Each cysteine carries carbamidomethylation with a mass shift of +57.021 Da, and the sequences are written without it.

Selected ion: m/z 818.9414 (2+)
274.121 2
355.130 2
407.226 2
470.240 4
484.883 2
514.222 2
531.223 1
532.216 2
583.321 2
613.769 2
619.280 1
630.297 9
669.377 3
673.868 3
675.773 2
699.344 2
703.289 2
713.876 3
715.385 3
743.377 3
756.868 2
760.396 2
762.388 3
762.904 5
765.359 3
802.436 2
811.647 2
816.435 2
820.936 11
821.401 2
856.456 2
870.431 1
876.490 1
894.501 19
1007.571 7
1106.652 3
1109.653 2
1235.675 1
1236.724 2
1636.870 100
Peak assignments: y4 at 470.240, y5 at 583.321, y7 at 894.501, y8 at 1007.571, y9 at 1106.652, y12++ at 762.388, b2 at 274.121, b4 at 531.223, b5 at 630.297, b6 at 743.377, y7-H2O at 876.490, y11-NH3++ at 673.868, precursor at 1636.870
Shortlist:
* ICQEVLPK[+86.0368]IHEGK	90%
PTMs: hydroxyisobutyrylation on K8 | Matched intensity: 70% | Protein match: Protein NipSnap homolog 2 (Nipsnap2, O55126) | Organism: Mus musculus | Precursor neutral mass: 1635.868 Da | Residues whose order the peaks leave open: Q3-E4, P7-K8, H10-K13

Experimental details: The sample was prepared from Mus musculus. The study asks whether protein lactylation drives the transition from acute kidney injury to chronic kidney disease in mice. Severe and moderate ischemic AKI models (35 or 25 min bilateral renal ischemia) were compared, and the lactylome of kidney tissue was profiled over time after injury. Enzymatic digestion was performed using trypsin. The instrument used was timsTOF Pro. Processing: isotope clusters collapsed and converted to charge 1; other peaks left as measured.